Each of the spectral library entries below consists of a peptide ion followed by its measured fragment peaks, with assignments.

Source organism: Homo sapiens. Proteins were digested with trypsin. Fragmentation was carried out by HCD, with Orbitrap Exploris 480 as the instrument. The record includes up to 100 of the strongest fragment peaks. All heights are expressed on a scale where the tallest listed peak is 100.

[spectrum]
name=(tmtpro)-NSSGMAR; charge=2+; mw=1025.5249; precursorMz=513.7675
mass/charge|I|label
110.07|3|
112.09|17|immonium R-NH3
113.07|4|
114.07|10|
115.09|9|
116.07|14|
157.11|5|y1-H2O
158.09|31|y1-NH3
175.09|3|
175.12|100|y1
186.12|6|
187.11|2|
189.07|4|
190.09|4|
202.08|3|
204.13|2|
208.94|2|
214.08|3|SSG-H2O internal
225.94|4|
226.90|3|
229.13|22|y2-NH3
230.17|8|
232.09|3|SSG internal
232.18|2|
233.18|4|
246.16|8|y2
258.12|2|
269.12|2|
270.15|3|
276.10|5|SGM internal
279.15|7|
283.93|23|
286.15|2|
287.14|4|
305.21|4|cleaved tag
316.67|3|
328.13|2|
335.14|2|
347.14|2|SGMA internal
348.26|4|
360.17|7|y3-NH3
363.13|2|SSGM internal
377.20|4|y3
391.26|2|a1
398.15|2|
406.19|2|
417.19|5|y4-NH3
419.26|8|b1
434.17|3|
434.22|10|y4
447.19|2|
478.29|4|a2
504.22|4|y5-NH3
506.29|5|b2
521.25|9|y5
565.33|3|a3
571.28|2|
590.27|2|y6-H2O
591.26|4|y6-NH3
592.25|5|
593.32|7|b3
608.28|11|y6
620.32|3|
622.35|3|a4
632.33|5|b4-H2O
650.34|47|b4
705.30|8|
705.38|2|
722.33|4|
753.39|9|a5
779.35|3|
781.38|14|b5
794.36|3|
797.37|10|
806.36|3|
809.37|3|
811.38|3|
824.38|3|
832.34|3|
835.39|2|b6-NH3
836.38|5|
837.37|4|
842.40|3|
848.37|14|
849.37|16|
851.38|7|
852.39|10|
853.39|11|
854.39|21|
864.37|4|
865.40|38|
866.40|80|
869.41|53|
870.41|53|
871.42|78|
872.41|79|
894.39|2|
895.39|3|
897.40|4|
900.41|4|
Est. probability: 0.99